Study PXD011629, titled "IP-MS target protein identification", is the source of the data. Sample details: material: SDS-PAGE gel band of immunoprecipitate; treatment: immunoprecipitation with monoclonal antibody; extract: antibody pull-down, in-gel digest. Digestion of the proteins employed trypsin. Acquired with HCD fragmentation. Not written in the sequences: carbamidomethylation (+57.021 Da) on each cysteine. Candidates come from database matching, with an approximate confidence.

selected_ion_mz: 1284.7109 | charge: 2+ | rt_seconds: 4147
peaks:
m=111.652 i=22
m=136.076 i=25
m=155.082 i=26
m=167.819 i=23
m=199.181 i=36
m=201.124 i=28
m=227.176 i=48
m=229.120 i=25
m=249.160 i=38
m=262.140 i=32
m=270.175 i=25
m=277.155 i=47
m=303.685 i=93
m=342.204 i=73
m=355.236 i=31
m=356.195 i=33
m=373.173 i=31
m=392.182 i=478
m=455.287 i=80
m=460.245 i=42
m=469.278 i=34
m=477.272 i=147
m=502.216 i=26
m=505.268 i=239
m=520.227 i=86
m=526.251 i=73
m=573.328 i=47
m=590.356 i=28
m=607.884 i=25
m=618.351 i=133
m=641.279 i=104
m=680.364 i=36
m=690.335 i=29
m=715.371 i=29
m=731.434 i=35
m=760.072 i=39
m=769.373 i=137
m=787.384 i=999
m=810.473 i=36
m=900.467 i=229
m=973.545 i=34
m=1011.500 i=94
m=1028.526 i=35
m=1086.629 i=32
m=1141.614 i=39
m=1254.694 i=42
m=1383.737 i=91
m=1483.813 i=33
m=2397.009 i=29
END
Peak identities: 262.140 (y2), 520.227 (y4), 690.335 (y6), 787.384 (y7), 900.467 (y8), 1028.526 (y9), 1141.614 (y10), 1254.694 (y11), 1383.737 (y12), 277.155 (b2), 392.182 (b3), 505.268 (b4), 618.351 (b5), 731.434 (b6), 973.545 (b8), 1086.629 (b9), 373.173 (y3-H2O), 502.216 (y4-H2O), 769.373 (y7-H2O), 1011.500 (y9-NH3), 249.160 (a2), 477.272 (a4), 590.356 (a5), 155.082 (int(PG)), 199.181 (int(II-CO)), 201.124 (int(DI-CO)), 227.176 (int(II)), 229.120 (int(DI)), 342.204 (int(DII)), 355.236 (int(ILQ)), 356.195 (int(LQN)), 455.287 (int(DIIL)), 469.278 (int(ILQN)), 526.251 (int(PGLEE)), 641.279 (int(PGLEED)), 136.076 (Imm-Y)
Proposed peptide: LYDIILQNLVELLQLPGLEEDK (99%)
PTMs: none; Chemical formula: C118H194N26O37; Theoretical neutral mass: 2567.4098 Da; Precursor error: -1.0 ppm; Cleavages seen: 16 of 21; Source protein: Signal recognition particle subunit SRP68 (SRP68, Q9UHB9); Residues: 427-448; Taxon: Homo sapiens; Precursor neutral mass: 2567.407 Da